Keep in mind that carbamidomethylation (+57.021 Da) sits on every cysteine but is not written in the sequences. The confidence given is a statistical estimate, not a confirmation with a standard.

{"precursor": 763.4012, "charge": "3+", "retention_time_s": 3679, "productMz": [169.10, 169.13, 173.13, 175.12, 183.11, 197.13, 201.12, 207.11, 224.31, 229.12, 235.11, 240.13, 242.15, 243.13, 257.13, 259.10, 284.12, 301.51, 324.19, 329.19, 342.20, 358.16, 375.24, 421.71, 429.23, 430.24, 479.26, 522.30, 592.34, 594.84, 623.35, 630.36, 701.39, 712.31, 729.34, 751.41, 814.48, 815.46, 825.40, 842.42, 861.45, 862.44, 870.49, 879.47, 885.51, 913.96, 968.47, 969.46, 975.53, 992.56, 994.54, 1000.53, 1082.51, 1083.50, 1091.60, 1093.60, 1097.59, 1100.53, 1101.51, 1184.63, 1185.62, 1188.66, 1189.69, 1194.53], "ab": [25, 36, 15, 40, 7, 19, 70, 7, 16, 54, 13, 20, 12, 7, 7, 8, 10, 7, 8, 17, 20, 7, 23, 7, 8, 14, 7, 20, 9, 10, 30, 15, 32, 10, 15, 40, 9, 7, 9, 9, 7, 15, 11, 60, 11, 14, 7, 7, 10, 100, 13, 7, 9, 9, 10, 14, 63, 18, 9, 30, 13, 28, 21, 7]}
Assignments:
| m/z | ion |
|---|---|
| 175.12 | y1+ |
| 375.24 | y3+ |
| 522.30 | y4+ |
| 623.35 | y5+ |
| 751.41 | y6+ |
| 879.47 | y7+ |
| 992.56 | y8+ |
| 1091.60 | y9+ |
| 1188.66 | y10+ |
| 594.84 | y10++ |
| 201.12 | b2+ |
| 729.34 | b7+ |
| 842.42 | b8+ |
| 1100.53 | b11+ |
| 861.45 | y7-H2O+ |
| 862.44 | y7-NH3+ |
| 975.53 | y8-NH3+ |
| 183.11 | b2-H2O+ |
| 240.13 | b3-H2O+ |
| 712.31 | b7-NH3+ |
| 825.40 | b8-NH3+ |
| 968.47 | b10-H2O+ |
| 969.46 | b10-NH3+ |
| 1082.51 | b11-H2O+ |
| 1083.50 | b11-NH3+ |
| 173.13 | a2+ |
| 169.13 | PV-CO internal |
| 197.13 | PV internal |
| 207.11 | FS-CO internal |
| 235.11 | FS internal |
| 242.15 | LQ internal |
| 243.13 | EL internal |
| 257.13 | QQ internal |
| 259.10 | GSN internal |
| 358.16 | DEL internal |
Best candidate: VTGNDELLGSNPVLQQTFSIR 0.99
Calculated monoisotopic mass: 2287.1808 Da; Precursor mass error: +0.4 ppm; Explained intensity: 60%; Bond coverage: 12 of 20; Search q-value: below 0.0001; Precursor neutral mass: 2287.182 Da; Residues the ladder does not order: V1-T2, G3-L7, G9-N11, S19-I20
Likely also present: DLLSPDALASLTPGR, 2+, precursor 763.42. Ions: b2+ 229.12, y3+ 329.19, b3+ 342.20, y4+ 430.24, y6+ 630.36, y7+ 701.39, y8+ 814.48, y11+ 1097.59, y12+ 1184.63

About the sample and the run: Species of origin: Streptomyces peucetius subsp. caesius. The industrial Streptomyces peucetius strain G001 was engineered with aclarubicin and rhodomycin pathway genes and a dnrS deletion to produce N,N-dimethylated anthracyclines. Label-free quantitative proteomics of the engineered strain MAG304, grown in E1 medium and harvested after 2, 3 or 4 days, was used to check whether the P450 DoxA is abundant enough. Digest: trypsin. Which instrument and fragmentation? Q Exactive HF and HCD.